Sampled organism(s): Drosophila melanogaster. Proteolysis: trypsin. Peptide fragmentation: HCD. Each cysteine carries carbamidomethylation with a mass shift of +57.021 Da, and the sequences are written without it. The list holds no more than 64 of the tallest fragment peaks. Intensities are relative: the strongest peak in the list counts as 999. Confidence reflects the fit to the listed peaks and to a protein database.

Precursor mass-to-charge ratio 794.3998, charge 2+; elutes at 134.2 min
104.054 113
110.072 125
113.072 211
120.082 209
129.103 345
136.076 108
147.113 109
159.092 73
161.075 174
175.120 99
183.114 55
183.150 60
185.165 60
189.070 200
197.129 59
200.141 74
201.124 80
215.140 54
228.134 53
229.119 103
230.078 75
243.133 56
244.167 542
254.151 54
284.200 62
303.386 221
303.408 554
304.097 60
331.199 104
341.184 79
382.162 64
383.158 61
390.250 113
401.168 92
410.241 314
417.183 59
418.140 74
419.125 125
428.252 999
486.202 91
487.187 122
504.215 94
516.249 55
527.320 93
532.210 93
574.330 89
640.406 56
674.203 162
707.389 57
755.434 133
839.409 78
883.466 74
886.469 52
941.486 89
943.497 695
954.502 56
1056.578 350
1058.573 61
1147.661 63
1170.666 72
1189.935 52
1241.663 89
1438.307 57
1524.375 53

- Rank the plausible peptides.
  1. GMN(deam)DLLGMDLVPSPK (confident)

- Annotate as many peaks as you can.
  - 428.252: y4
- 943.497: y9
- 244.167: y2
- 1056.578: y10
- 129.103: y1-H2O
- 410.241: y4-H2O
- 189.070: b2
- 161.075: a2
- 755.434: y7
- 419.125: b4
- 104.054: Imm-M
- 147.113: y1
- 331.199: y3
- 229.119: int DL
- 504.215: a5
- 527.320: y5
- 532.210: b5
- 201.124: int DL-CO
- 284.200: int LLG
- 304.097: b3
- 417.183: int LGMD
- 197.129: int VP
- 640.406: y6
- 886.469: y8

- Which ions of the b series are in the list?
  b2, b3, b4 and b5.

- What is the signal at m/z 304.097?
  The peak at m/z 304.097 is b3: the first 3 residues (GMN), charge 1+.

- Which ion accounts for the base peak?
  Peak m/z 428.252 -> y4: the last 4 residues (PSPK), charge 1+.